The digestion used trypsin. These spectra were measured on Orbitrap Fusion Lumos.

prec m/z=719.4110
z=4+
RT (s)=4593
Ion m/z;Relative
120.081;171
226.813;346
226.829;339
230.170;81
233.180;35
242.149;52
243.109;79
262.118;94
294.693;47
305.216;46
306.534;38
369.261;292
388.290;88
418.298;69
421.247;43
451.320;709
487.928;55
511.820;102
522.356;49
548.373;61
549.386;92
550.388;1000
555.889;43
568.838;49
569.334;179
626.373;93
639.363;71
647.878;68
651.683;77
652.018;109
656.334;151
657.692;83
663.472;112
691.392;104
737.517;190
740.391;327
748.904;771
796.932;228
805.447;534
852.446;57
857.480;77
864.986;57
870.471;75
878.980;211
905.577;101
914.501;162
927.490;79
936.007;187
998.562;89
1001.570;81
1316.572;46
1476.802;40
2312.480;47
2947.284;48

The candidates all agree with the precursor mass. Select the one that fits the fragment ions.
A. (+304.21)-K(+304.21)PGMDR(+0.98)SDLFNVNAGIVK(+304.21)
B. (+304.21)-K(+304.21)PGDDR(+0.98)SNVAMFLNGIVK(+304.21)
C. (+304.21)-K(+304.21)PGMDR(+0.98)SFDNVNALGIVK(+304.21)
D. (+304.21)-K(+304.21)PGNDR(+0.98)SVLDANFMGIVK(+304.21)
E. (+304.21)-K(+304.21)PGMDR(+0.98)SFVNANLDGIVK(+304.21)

The answer is A. Matched ions (b and y): 14 for A, 5 for B, 10 for C, 5 for D and 9 for E.

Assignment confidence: 0.90
Peaks accounted for:
451.320 → y1
550.388 → y2
663.472 → y3
905.577 → y6
737.517 → b1
369.261 → b1^2+
511.820 → b4^2+
569.334 → b5^2+
647.878 → b6^2+
691.392 → b7^2+
748.904 → b8^2+
805.447 → b9^2+
878.980 → b10^2+
936.007 → b11^2+
639.363 → b6-17^2+
740.391 → b8-17^2+
796.932 → b9-17^2+
870.471 → b10-17^2+
927.490 → b11-17^2+
242.149 → int AGI
243.109 → int NAG
262.118 → int FN
120.081 → imm(F)
305.216 → tag ion